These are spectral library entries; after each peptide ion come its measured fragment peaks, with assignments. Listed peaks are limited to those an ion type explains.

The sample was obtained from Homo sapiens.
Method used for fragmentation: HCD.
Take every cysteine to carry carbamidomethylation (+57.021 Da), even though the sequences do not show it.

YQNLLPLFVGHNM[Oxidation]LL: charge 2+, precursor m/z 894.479
120.08 25 Imm-F
136.08 267 Imm-Y
200.14 59 int. NL-CO
228.13 107 int. NL
243.11 76 int. QN
275.10 77 b2-NH3+
292.13 520 b2+
341.22 136 int. NLL
356.19 157 int. QNL
389.14 47 b3-NH3+
406.17 512 b3+
456.16 43 int. GHNM[Oxidation]
469.28 72 int. QNLL
491.26 215 a4+
502.23 61 b4-NH3+
519.26 406 b4+
579.32 51 y5-CH4SO+
615.32 103 b5-NH3+
632.34 138 b5+
636.35 56 y6-CH4SO+
643.32 122 y5+
651.36 110 int. PLFVGH
700.34 219 y6+
799.41 116 y7+
882.48 41 y8-CH4SO+
946.48 119 y8+
1059.56 28 y9+
1092.62 409 y10-CH4SO+
1139.59 88 y10-NH3+
1156.62 999 y10+
1205.70 64 y11-CH4SO+
1206.70 71 y11-CH4SO+ iso1
1269.71 147 y11+
1496.82 64 y13+
1497.83 76 y13+ iso1
Probability correct: 0.99